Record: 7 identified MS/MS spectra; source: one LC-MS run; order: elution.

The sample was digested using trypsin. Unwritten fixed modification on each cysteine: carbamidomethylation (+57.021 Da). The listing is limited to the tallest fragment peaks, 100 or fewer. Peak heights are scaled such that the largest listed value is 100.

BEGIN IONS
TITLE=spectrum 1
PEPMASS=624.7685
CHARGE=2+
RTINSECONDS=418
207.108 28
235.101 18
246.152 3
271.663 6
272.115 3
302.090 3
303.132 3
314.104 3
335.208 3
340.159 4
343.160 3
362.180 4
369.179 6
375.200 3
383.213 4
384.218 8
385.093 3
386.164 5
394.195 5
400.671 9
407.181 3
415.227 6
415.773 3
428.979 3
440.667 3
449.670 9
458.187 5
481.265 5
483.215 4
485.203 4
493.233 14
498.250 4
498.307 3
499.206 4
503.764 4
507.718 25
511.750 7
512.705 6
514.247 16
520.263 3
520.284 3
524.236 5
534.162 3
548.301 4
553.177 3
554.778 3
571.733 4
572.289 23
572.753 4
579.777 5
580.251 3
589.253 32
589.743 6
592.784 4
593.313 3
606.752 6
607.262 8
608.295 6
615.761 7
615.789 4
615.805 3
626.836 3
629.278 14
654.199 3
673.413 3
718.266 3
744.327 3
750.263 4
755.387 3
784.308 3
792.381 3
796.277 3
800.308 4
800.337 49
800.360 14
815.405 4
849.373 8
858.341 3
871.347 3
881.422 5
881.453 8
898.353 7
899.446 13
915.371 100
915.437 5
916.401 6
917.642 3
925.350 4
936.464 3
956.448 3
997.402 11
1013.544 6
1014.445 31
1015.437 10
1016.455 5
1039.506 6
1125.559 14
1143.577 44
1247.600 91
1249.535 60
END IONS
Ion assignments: 246.152 is y2, 383.213 is y3, 514.247 is y4, 629.278 is y5, 800.337 is y7, 400.671 is y7(2+), 915.371 is y8, 458.187 is y8(2+), 1014.445 is y9, 507.718 is y9(2+), 589.253 is y10(2+), 898.353 is y8-NH3, 449.670 is y8-NH3(2+), 997.402 is y9-NH3, 499.206 is y9-NH3(2+), 580.251 is y10-H2O(2+), 718.266 is b7-NH3, 207.108 is a2, 615.761 is p-H2O(2+), 386.164 is internal VDGN
Candidates:
- AYVDGNDMHAR [high]
Modified residues: none
Calculated mass: 1247.5353 Da
Precursor error: -10.3 ppm
Share of listed intensity explained: 38%
Bond coverage: 8 of 10

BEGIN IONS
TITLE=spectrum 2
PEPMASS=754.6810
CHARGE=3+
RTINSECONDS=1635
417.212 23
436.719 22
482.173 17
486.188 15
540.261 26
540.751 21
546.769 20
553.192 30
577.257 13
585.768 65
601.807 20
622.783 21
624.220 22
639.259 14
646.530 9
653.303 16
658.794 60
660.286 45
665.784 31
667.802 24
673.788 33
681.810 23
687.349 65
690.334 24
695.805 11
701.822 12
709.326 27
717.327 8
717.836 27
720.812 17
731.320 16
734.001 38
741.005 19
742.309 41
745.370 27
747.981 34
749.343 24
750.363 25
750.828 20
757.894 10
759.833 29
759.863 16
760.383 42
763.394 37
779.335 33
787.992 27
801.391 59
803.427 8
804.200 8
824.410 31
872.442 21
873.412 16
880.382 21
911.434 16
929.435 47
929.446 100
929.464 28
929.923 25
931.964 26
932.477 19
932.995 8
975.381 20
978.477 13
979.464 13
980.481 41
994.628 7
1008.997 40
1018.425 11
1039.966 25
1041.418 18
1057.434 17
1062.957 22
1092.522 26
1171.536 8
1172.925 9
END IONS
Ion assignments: 417.212 is y4, 687.349 is y7, 801.391 is y9, 872.442 is y10, 436.719 is y10(2+), 929.464 is y11, 1092.522 is y12, 546.769 is y12(2+), 720.812 is y15(2+), 709.326 is b5, 585.768 is b9(2+), 695.805 is b11(2+), 731.320 is b12(2+), 759.833 is b13(2+), 577.257 is b9-NH3(2+), 658.794 is b10-NH3(2+), 750.828 is b13-H2O(2+), 779.335 is b14-H2O(2+)
Candidates:
- YRPEYISCTYGAGGGNVGANR [fairly high]
Modified residues: only the fixed ones
Calculated mass: 2261.0284 Da
Precursor error: -3.2 ppm
Share of listed intensity explained: 29%
Bond coverage: 9 of 20

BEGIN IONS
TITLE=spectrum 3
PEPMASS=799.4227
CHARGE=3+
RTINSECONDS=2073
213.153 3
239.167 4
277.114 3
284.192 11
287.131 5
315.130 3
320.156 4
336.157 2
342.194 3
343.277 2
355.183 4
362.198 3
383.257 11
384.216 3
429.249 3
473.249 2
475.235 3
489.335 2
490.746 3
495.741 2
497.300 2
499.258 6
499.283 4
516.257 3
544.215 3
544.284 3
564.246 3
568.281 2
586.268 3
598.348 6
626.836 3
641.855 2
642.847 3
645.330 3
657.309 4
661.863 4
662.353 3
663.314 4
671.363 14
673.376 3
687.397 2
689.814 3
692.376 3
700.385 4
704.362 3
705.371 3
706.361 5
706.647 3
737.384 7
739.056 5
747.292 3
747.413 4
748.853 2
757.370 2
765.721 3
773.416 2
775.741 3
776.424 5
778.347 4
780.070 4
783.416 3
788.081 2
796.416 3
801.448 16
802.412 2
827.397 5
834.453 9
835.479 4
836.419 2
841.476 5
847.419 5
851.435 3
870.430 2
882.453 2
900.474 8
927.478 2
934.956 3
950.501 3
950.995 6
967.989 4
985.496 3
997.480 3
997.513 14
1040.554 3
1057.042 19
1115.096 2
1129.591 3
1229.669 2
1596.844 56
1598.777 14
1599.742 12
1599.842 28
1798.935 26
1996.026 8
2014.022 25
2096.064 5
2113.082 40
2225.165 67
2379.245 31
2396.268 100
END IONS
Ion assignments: 489.335 is y4, 747.413 is y6, 834.453 is y7, 997.513 is y8, 499.258 is y8(2+), 626.836 is y11(2+), 851.435 is y15(2+), 1798.935 is y16, 950.501 is y17(2+), 2014.022 is y18, 2113.082 is y19, 1057.042 is y19(2+), 775.741 is y21(3+), 284.192 is b3, 383.257 is b4, 497.300 is b5, 598.348 is b6, 700.385 is b14(2+), 490.746 is y8-NH3(2+), 1996.026 is y18-H2O, 2096.064 is y19-NH3, 641.855 is b13-H2O(2+), 773.416 is b15-NH3(2+), 2396.268 is p, 950.995 is y17(2+) M+1
Candidates:
- AVIVNTPHNPTGVVYSEETIKK [fairly high]
Modified residues: none
Calculated mass: 2395.2747 Da
Precursor error: -11.9 ppm
Share of listed intensity explained: 41%
Bond coverage: 11 of 21

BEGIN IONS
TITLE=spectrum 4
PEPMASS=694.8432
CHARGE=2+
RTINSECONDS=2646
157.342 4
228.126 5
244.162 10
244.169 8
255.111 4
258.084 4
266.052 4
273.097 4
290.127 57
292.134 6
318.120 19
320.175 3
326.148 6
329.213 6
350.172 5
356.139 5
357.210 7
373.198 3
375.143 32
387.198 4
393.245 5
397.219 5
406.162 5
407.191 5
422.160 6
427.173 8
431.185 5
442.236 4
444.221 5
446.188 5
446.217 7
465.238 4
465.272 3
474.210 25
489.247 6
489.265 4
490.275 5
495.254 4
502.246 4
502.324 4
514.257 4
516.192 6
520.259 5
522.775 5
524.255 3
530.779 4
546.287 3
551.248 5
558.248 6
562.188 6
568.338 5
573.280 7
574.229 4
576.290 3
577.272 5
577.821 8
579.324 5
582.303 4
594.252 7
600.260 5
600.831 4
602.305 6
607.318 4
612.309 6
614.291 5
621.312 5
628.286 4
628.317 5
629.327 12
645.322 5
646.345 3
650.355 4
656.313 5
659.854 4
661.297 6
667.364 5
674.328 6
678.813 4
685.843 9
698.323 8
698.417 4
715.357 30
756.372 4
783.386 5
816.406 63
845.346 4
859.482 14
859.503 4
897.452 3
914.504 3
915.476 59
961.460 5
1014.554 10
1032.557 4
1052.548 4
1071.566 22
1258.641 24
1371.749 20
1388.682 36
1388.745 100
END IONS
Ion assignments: 489.265 is y5, 715.357 is y7, 816.406 is y8, 915.476 is y9, 1014.554 is y10, 1071.566 is y11, 629.327 is y12(2+), 375.143 is b3, 474.210 is b4, 573.280 is b5, 674.328 is b6, 698.323 is y7-NH3, 897.452 is y9-H2O, 656.313 is b6-H2O, 290.127 is a2, 446.217 is a4, 685.843 is p-H2O(2+), 1388.682 is p, 357.210 is internal GVVT
Candidates:
- MWGVVTPEEAAAK [high]
Modified residues: none
Calculated mass: 1387.6806 Da
Precursor error: -6.3 ppm
Share of listed intensity explained: 43%
Bond coverage: 7 of 12

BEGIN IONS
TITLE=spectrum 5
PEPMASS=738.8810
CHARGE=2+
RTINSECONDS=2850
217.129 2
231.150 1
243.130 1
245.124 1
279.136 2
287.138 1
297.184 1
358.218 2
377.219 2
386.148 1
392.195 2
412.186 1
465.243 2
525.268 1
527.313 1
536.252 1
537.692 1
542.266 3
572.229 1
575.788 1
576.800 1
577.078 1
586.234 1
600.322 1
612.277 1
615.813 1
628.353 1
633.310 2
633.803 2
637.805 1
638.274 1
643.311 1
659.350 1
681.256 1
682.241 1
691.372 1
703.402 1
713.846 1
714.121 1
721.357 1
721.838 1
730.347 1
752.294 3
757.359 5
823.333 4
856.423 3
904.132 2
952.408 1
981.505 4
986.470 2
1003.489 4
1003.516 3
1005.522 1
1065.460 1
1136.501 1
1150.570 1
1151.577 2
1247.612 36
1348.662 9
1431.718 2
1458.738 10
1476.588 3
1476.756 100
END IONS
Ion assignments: 542.266 is y4, 643.311 is y5, 757.359 is y6, 856.423 is y7, 1003.489 is y8, 1150.570 is y9, 575.788 is y9(2+), 1247.612 is y10, 1348.662 is y11, 986.470 is y8-NH3, 1476.756 is p, 392.195 is internal PFF, 1151.577 is y9 M+1
Candidates:
- KTPFFVNTGFYR [high]
Modified residues: none
Calculated mass: 1475.7561 Da
Precursor error: -5.9 ppm
Share of listed intensity explained: 67%
Bond coverage: 8 of 11
Probably co-isolated: GLTAAIEAADQMCK/2 at m/z 739.85, with 527.313 is b6, 823.333 is y7, 1065.460 is y9, 1136.501 is y10

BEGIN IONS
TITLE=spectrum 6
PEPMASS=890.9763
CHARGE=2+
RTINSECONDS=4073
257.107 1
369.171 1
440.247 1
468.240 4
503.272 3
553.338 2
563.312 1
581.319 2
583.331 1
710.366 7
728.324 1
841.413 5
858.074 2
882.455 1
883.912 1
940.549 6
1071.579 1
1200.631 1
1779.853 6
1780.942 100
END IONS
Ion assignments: 503.272 is y4, 940.549 is y8, 1071.579 is y9, 1200.631 is y10, 369.171 is b3, 468.240 is b4, 581.319 is b5, 710.366 is b6, 841.413 is b7, 563.312 is b5-H2O, 440.247 is a4, 882.455 is p-NH3(2+), 1780.942 is p
Candidates:
- [-17.0265]-QKEVLEMPNLIEVQK [fairly high]
Modified residues: cyclisation to pyroglutamate on the N-terminus
Calculated mass: 1779.9441 Da
Precursor error: -3.4 ppm
Share of listed intensity explained: 91%
Bond coverage: 6 of 14

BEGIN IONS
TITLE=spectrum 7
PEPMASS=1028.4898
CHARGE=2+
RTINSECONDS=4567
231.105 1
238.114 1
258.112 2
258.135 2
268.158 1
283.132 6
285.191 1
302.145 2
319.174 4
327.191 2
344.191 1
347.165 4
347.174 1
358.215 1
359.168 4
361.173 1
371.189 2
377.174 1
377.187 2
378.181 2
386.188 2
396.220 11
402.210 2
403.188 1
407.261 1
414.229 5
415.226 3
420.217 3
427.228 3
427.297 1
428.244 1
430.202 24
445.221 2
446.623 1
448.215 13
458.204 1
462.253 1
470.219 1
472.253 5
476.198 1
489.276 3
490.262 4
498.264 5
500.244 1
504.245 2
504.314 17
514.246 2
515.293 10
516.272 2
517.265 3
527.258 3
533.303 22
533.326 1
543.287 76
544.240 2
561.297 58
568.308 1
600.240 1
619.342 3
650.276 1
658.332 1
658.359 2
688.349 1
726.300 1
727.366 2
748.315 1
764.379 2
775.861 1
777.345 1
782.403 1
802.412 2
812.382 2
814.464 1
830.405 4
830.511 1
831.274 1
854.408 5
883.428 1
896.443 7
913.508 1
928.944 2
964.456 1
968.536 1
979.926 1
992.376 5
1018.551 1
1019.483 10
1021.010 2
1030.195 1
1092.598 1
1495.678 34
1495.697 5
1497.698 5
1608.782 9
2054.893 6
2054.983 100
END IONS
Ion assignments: 407.261 is y3, 504.314 is y4, 619.342 is y5, 782.403 is y6, 896.443 is y7, 1495.697 is y13, 1608.782 is y14, 928.944 is y16(2+), 964.456 is y17(2+), 347.174 is b4, 448.215 is b5, 561.297 is b6, 658.359 is b7, 830.405 is b9, 764.379 is y6-H2O, 430.202 is b5-H2O, 543.287 is b6-H2O, 812.382 is b9-H2O, 319.174 is a4, 533.303 is a6, 1019.483 is p-H2O(2+), 600.240 is internal PGDGCI
Candidates:
- AGAFTIPGDGCINYDPIFK [high]
Modified residues: only the fixed ones
Calculated mass: 2054.9772 Da
Precursor error: -5.9 ppm
Share of listed intensity explained: 47%
Bond coverage: 12 of 18